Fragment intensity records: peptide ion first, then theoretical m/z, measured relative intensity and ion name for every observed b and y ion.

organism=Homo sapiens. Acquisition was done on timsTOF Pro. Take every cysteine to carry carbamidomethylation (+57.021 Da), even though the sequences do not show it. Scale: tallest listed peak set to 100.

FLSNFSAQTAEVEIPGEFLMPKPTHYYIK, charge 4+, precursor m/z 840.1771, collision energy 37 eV
> 260.197 8 y2
> 261.160 42 b2
> 348.192 11 b3
> 362.195 14 y5++
> 423.260 18 y3
> 462.235 20 b4
> 573.819 16 y9++
> 586.324 12 y4
> 609.303 52 b5
> 639.339 15 y10++
> 695.881 17 y11++
> 696.335 15 b6
> 723.382 9 y5
> 767.372 21 b7
> 769.415 32 y12++
> 824.430 8 y6
> 862.447 13 y14++
> 895.431 9 b8
> 910.974 100 y15++
> 921.483 20 y7
> 967.516 18 y16++
> 996.479 4 b9
> 1032.037 12 y17++
> 1049.578 10 y8
> 1067.516 20 b10
> 1081.571 28 y18++
> 1146.093 18 y19++
> 1146.631 10 y9
> 1181.611 15 y20++
> 1196.558 16 b11
> 1277.671 11 y10
> 1424.669 7 b13
> 1537.753 10 b14

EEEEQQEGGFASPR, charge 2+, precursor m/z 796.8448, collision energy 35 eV
> 259.092 61 b2
> 359.204 45 y3
> 388.135 30 b3
> 430.241 100 y4
> 517.178 21 b4
> 577.309 42 y5
> 634.331 43 y6
> 645.236 37 b5
> 691.352 29 y7
> 773.295 94 b6
> 820.395 44 y8
> 902.337 41 b7
> 948.453 64 y9
> 959.359 44 b8
> 1076.512 43 y10
> 1163.449 23 b10
> 1205.555 31 y11
> 1234.486 26 b11
> 1334.597 33 y12

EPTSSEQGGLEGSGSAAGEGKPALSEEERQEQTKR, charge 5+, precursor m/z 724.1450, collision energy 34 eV
> 631.257 44 b6
> 661.363 33 y5
> 759.316 24 b7
> 766.887 100 y12++
> 802.405 13 y13++
> 850.932 30 y14++
> 873.358 45 b9
> 943.490 39 y16++
> 986.443 30 b10
> 1008.011 79 y17++
> 1036.522 29 y18++
> 1107.559 47 y20++

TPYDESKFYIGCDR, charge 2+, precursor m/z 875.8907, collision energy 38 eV
> 477.198 26 b4
> 507.198 44 y4
> 606.241 47 b5
> 620.282 28 y5
> 693.273 31 b6
> 783.345 100 y6
> 930.414 29 y7
> 968.436 46 b8
> 1058.509 51 y8
> 1145.541 28 y9

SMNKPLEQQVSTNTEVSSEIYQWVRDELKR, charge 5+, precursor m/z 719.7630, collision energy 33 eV
> 545.341 72 y4
> 615.341 73 y9++
> 696.873 85 y10++
> 904.968 70 y14++
> 928.456 26 b8
> 954.502 100 y15++
> 1069.547 78 y17++
> 1155.583 26 b10